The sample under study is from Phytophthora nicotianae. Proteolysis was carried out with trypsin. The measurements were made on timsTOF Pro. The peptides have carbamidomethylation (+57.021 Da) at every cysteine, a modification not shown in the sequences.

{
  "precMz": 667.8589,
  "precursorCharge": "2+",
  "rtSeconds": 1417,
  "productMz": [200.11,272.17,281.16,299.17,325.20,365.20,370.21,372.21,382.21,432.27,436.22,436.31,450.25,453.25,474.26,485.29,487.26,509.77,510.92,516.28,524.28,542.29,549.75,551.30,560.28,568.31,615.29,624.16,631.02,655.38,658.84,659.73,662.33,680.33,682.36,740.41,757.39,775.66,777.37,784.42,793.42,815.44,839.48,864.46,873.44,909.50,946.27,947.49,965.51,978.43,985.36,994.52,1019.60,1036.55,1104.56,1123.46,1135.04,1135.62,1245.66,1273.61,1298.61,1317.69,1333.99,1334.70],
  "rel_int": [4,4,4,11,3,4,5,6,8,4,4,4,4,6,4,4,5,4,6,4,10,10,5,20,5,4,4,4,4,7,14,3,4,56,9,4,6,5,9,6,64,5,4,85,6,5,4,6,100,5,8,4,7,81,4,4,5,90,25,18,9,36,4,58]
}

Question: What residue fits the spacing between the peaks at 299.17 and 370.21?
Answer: Delta = 71.04; match: alanine (A) (residue mass 71.04).

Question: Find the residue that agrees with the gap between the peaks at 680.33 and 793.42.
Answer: The step is 113.09; leucine or isoleucine (L/I) has residue mass 113.08 and matches it.

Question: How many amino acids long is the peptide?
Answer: 12 residues long.

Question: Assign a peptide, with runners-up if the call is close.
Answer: AQVATAIETFQR - 99%

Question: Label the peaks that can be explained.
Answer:
- 299.17: b3
- 370.21: b4
- 450.25: y3
- 453.25: b5-H2O
- 509.77: y9-H2O²⁺
- 524.28: b6-H2O
- 542.29: b6
- 551.30: y4
- 568.31: y10²⁺
- 655.38: b7
- 662.33: y5-H2O
- 680.33: y5
- 784.42: b8
- 793.42: y6
- 864.46: y7
- 947.49: y8-H2O
- 965.51: y8
- 1036.55: y9
- 1135.62: y10
- 1245.66: y11-H2O

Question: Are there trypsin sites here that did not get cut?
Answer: Zero.

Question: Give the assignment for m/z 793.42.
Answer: That's y6 at m/z 793.42, in other words the last 6 residues (IETFQR), charge 1+.